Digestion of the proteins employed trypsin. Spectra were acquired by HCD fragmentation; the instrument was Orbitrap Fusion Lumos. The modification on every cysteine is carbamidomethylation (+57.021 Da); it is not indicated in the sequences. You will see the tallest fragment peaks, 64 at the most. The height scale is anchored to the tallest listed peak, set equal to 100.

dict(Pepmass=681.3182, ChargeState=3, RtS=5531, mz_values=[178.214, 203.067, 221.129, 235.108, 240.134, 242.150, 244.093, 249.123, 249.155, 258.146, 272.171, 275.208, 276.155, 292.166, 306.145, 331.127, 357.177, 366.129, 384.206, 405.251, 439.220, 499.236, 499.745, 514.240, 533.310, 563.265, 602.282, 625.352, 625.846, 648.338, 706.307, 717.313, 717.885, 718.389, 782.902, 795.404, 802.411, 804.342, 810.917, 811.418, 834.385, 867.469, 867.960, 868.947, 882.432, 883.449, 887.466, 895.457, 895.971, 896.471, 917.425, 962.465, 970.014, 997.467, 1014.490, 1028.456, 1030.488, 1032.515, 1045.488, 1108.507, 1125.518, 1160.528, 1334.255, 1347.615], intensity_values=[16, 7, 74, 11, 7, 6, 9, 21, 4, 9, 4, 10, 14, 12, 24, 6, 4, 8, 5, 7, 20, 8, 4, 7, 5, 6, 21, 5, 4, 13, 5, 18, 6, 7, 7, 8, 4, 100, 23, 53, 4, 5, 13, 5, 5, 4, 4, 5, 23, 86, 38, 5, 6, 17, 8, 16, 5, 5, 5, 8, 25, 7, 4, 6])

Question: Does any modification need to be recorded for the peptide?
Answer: Negative.

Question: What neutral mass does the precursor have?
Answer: 2040.933 Da. Working: subtract the proton mass 1.00728 from the m/z, then multiply by 3.

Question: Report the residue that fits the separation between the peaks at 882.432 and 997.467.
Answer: The separation is 115.035, consistent with aspartate (D) at residue mass 115.027.

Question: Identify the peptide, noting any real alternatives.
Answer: YKLQDFSDQLSDYYEK [99%]

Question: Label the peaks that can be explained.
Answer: y6 at 804.342 | y7 at 917.425 | b9 at 1125.518 | y4 at 602.282 | y3 at 439.220 | y5 at 717.313 | b8 at 997.467 | y8-NH3 at 1028.456 | y2 at 276.155 | b5 at 648.338 | b2 at 292.166 | internal FS at 235.108 | internal QD at 244.093 | y2-H2O at 258.146 | internal SDY at 366.129 | b6 at 795.404 | b8++ at 499.236 | b9-NH3 at 1108.507 | internal SD at 203.067 | b3 at 405.251 | y8-H2O++ at 514.240 | internal SDQ at 331.127 | b9++ at 563.265 | internal LQ at 242.150 | b7 at 882.432 | y8 at 1045.488 | b4 at 533.310 | internal LQD at 357.177